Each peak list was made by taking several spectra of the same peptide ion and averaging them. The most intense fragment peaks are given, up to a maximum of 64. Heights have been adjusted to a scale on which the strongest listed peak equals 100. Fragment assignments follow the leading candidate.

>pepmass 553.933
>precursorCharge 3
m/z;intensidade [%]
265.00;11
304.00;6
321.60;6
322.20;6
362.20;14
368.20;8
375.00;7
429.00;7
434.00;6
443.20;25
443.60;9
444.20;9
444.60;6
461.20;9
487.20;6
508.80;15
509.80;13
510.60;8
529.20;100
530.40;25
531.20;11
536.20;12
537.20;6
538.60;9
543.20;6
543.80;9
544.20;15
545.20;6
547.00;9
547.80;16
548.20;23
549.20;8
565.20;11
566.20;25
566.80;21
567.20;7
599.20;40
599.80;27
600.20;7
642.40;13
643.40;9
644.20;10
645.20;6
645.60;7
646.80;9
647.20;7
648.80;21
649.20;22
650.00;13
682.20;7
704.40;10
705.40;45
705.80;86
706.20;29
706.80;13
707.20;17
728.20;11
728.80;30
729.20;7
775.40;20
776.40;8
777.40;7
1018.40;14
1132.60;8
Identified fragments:
- 304.00: y2 +ER
- 529.20: y4 +PQ
- 642.40: y5 +L
- 321.60: y5^2
- 443.20: y7^2 +NE
- 508.80: y8^2 +M
- 565.20: y9^2 +L
- 646.80: y10^2 +Y
- 728.80: y11^2 +Y
- 368.20: b3 +GFY
- 644.20: b5 +YL
- 775.40: b6 +M
- 1018.40: b8 +NE
- 566.20: b9^2 +L
- 548.20: precursor-18^3
- 776.40: b6 isotope
Assignment: GFYYLMNELPQER
Confidence: very strong
PTMs: none
Elemental formula: C76H110N18O22S
Calculated mass: 1658.7763 Da
Share of listed intensity explained: 32%
Order not fixed by the main ion series: G1-F2, N7-E8, P10-Q11, E12-R13

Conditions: In terms of species, the sample is from Danio rerio. Method used for fragmentation: CID. Fragment m/z values are accurate only to about 0.5.